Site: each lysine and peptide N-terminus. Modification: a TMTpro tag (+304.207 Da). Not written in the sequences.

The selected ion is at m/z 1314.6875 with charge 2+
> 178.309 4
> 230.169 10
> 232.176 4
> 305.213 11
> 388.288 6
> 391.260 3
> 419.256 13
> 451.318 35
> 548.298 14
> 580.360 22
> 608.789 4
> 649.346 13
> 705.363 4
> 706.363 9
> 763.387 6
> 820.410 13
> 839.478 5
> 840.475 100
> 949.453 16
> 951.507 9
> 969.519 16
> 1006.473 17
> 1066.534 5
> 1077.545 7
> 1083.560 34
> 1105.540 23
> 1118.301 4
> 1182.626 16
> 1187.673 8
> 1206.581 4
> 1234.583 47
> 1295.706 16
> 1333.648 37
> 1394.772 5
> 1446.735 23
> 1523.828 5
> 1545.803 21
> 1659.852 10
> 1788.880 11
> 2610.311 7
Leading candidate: NETGGGEGVEVLVNEPYEK
Assignment confidence: very high
Chemical formula: C102[13C]14H184N24[15N]4O40
Theoretical neutral mass: 2627.3576 Da
Precursor mass error: +1.1 ppm
Matched intensity: 91%
Cleavages seen: 17 of 18
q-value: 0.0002
Organism: Mus musculus
Order not fixed by the main ion series: P16-Y17
Fragment assignments: {"whole tag": 305.213, "a1": 391.260, "b1": 419.256, "y1": 451.318, "b2": 548.298, "y2": 580.360, "b3": 649.346, "b4": 706.363, "b5": 763.387, "b6": 820.410, "y4": 840.475, "b7": 949.453, "y5-H2O": 951.507, "y5": 969.519, "b8": 1006.473, "y6-NH3": 1066.534, "a9": 1077.545, "y6": 1083.560, "b9": 1105.540, "y7": 1182.626, "a10": 1206.581, "b10": 1234.583, "y8": 1295.706, "b11": 1333.648, "y9": 1394.772, "b12": 1446.735, "y10": 1523.828, "b13": 1545.803, "b14": 1659.852, "b15": 1788.880}

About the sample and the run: Organism(s): Mus musculus. The sample: strain: C57BL/6J; genotype: wild type; mixed in run: ages 6, 15, 24 and 30 months. Proteolysis: trypsin. Data were collected on Orbitrap Fusion Lumos.